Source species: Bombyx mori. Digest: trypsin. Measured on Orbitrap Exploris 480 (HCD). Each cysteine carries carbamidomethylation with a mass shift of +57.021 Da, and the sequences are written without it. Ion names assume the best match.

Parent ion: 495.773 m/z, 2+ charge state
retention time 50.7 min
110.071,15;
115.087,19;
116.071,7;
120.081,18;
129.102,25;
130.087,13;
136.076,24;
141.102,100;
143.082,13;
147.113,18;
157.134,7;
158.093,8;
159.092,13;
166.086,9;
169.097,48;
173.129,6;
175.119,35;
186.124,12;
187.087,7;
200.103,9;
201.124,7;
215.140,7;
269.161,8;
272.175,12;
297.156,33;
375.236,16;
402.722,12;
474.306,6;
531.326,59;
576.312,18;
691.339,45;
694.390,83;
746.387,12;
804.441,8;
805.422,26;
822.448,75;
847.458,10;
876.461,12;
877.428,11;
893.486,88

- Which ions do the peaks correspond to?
  y1 = 175.119, y3 = 375.236, y4 = 474.306, y5 = 531.326, y6 = 694.390, y7 = 822.448, y8 = 893.486, b2 = 169.097, b3 = 297.156, y1-NH3 = 158.093, y7-H2O = 804.441, y7-NH3 = 805.422, y7-H2O(2+) = 402.722, y8-NH3 = 876.461, a2 = 141.102, a3 = 269.161, internal SL-CO = 173.129, internal AQ = 200.103, internal SL = 201.124, imm(Y) = 136.076

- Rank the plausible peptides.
  PAQYGVSLR - 0.99

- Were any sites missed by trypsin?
  Zero missed sites.

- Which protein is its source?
  Calcium-transporting ATPase (A0A8R2MAT0), residues 8 to 16; it is shared, with other genes numbering 11.

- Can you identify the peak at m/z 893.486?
  What appears at m/z 893.486 is y8, namely the last 8 residues (AQYGVSLR), charge 1+.

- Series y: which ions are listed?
  y1, y3, y4, y5, y6, y7 and y8.